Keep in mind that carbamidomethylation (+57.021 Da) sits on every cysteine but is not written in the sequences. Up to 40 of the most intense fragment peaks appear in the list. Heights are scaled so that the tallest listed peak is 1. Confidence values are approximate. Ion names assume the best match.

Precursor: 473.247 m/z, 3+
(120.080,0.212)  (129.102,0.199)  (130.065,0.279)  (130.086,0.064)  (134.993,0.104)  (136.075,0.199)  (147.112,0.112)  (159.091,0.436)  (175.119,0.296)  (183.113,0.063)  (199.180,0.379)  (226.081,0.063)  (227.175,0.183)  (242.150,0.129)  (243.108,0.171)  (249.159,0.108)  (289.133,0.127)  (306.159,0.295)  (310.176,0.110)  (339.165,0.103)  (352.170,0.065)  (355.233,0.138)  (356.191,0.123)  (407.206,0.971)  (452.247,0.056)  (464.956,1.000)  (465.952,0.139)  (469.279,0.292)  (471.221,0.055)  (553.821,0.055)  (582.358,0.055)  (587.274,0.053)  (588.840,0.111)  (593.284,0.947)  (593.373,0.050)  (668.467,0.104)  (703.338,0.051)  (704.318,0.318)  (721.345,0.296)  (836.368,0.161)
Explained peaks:
175.119,y(1) +R
306.159,y(2) +M
407.206,y(3) +T
593.284,y(4) +W
721.345,y(5) +Q
836.368,y(6) +D
227.175,b(2) +IL
355.233,b(3) +Q
469.279,b(4) +N
582.358,b(5) +L
289.133,y(2)-NH3
703.338,y(5)-H2O
704.318,y(5)-NH3
352.170,y(5)-H2O^2
587.274,y(9)-H2O^2
452.247,b(4)-NH3
199.180,a(2)
242.150,internal LQ
243.108,internal QN
356.191,internal LQN
471.221,internal QNLD
159.091,imm. W
Best candidate: ILQNLDQWTMR
Certainty: very high
Modified residues: none
Bonds covered: 9 of 10
Source protein: Mediator of RNA polymerase II transcription subunit 12 (MED12, Q93074)
Organism: Homo sapiens
Residues whose order the peaks leave open: none

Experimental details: Organism of origin: Homo sapiens. The protease here was trypsin. Fragmented by HCD.